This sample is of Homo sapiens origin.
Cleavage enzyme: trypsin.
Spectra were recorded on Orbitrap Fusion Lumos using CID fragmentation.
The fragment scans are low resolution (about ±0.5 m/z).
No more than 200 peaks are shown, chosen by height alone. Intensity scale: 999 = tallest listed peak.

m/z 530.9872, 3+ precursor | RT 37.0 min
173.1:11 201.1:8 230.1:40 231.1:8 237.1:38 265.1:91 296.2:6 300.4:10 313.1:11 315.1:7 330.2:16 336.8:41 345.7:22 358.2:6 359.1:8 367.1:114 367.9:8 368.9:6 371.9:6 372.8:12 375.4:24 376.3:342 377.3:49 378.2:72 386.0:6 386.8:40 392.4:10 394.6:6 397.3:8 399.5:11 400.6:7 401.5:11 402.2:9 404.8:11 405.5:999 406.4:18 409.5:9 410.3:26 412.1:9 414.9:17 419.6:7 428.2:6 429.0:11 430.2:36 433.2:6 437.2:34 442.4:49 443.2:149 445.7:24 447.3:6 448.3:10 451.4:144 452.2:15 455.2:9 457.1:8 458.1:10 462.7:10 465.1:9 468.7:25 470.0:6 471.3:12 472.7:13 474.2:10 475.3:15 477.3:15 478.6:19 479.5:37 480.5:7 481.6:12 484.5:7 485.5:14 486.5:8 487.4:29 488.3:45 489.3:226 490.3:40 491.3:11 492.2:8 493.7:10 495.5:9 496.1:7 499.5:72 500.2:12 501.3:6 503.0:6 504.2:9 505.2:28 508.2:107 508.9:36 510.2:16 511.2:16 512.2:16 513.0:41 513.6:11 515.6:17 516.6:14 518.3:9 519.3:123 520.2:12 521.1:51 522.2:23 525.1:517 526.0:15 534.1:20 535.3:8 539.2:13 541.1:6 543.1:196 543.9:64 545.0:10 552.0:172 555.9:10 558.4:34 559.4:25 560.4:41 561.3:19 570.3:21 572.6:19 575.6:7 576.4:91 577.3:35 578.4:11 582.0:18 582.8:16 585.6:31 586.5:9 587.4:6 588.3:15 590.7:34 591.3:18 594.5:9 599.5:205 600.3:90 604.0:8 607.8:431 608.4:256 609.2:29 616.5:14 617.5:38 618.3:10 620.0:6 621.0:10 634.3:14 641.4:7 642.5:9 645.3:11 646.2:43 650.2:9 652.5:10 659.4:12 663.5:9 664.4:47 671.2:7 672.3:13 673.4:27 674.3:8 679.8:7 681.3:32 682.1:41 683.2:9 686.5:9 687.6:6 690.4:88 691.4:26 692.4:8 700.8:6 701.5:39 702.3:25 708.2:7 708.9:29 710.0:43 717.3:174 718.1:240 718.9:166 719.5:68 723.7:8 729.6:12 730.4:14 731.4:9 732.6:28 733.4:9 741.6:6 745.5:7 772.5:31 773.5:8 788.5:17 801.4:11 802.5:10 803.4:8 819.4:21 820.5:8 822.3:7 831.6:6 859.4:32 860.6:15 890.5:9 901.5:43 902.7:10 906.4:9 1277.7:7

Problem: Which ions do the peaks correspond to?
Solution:
m/z 376.3: y1
m/z 489.3: y2
m/z 576.4: y3
m/z 690.4: y4
m/z 345.7: y4++
m/z 819.4: y5
m/z 410.3: y5++
m/z 445.7: y6++
m/z 701.5: b4
m/z 772.5: b5
m/z 386.8: b5++
m/z 901.5: b6
m/z 451.4: b6++
m/z 508.2: b7++
m/z 608.4: b9++
m/z 558.4: y3-H2O
m/z 599.5: b9-H2O++
m/z 443.2: a2
m/z 543.1: b8-H2O++ or b8-NH3++
m/z 552.0: b8++ or y8-H2O++
m/z 525.1: prec-H2O+++
m/z 377.3: y1 isotope
m/z 490.3: y2 isotope
m/z 577.3: y3 isotope
m/z 691.4: y4 isotope
m/z 773.5: b5 isotope
m/z 820.5: y5 isotope
m/z 902.7: b6 isotope

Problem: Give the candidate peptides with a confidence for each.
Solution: LK(tmt)ETAENSLK(tmt) (confidence 99%)

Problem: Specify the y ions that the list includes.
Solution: y1, y2, y3, y4, y5 and y6.

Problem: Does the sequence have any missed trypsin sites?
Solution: 1; cleavage was missed after K2.